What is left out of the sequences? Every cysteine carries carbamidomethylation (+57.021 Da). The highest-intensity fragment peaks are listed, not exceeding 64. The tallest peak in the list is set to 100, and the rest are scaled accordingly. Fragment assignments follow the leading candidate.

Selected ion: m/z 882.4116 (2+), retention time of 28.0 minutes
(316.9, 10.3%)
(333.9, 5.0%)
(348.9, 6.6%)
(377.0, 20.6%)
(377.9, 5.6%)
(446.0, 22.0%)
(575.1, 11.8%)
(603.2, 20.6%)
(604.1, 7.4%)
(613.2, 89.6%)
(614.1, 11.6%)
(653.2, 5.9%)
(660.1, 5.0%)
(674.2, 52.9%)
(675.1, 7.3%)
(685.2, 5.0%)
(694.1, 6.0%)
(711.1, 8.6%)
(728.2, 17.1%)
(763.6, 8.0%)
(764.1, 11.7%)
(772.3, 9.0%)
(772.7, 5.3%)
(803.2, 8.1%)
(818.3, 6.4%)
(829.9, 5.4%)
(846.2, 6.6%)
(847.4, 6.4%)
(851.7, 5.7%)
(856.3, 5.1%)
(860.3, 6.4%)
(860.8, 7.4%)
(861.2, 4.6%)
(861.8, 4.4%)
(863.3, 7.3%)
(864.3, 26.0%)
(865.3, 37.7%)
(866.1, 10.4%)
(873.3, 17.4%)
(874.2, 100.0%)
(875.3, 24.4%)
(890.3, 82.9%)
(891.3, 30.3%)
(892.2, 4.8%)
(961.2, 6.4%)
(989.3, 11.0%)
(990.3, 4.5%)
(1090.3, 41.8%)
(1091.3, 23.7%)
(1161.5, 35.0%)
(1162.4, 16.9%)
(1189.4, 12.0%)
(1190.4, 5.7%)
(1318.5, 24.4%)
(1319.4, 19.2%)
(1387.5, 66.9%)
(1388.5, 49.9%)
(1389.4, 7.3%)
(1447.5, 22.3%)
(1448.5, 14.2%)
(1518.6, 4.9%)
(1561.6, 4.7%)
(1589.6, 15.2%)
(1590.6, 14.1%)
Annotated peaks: 316.9: y3+ +AAR, 446.0: y4+ +E, 575.1: y5+ +E, 803.2: y7+ +EV, 874.2: y8+ +A, 989.3: y9+ +D, 1161.5: y11+ +AT, 1387.5: y13+ +PE, 694.1: y13++, 772.3: y14++ +R, 377.0: b3+ +YGR, 603.2: b5+ +PE, 890.3: b8+ +ATD, 961.2: b9+ +A, 1189.4: b11+ +EV, 1318.5: b12+ +E, 1447.5: b13+ +E, 1518.6: b14+ +A, 1589.6: b15+ +A, 856.3: y8-H2O+, 685.2: y13-H2O++, 348.9: a3+, 1561.6: a15+, 674.2: y6+ or b6+, 1090.3: y10+ or b10+, 873.3: parent-H2O++, 377.9: b3+ 13C, 604.1: b5+ 13C, 875.3: y8+ 13C, 891.3: b8+ 13C, 990.3: y9+ 13C, 1162.4: y11+ 13C, 1190.4: b11+ 13C, 1319.4: b12+ 13C, 1388.5: y13+ 13C, 1448.5: b13+ 13C, 1590.6: b15+ 13C
Proposed sequence: YGRPEATDAEVEEAAR
Chance of being right: 0.99
Modified residues: none
Molecular formula: C73H114N22O29
Monoisotopic mass: 1762.8122 Da
Mass error: -2.0 ppm
Share of listed intensity explained: 70%
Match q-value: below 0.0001

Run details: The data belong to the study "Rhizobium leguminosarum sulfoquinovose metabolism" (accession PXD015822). Organism of origin: Rhizobium cf. leguminosarum. Whole-cell lysates in SDS buffer, acetone precipitation, urea/thiourea resuspension, TCEP reduction, chloroacetamide alkylation, overnight trypsin digestion, C18 StageTip cleanup; label-free DDA on LTQ Orbitrap Elite. Sample details: material: whole cell lysate; treatment: sulfoquinovose. The peptides come from proteins digested with trypsin. Acquisition: CID on LTQ Orbitrap Elite. MS2 resolution: low (0.5 m/z tolerance).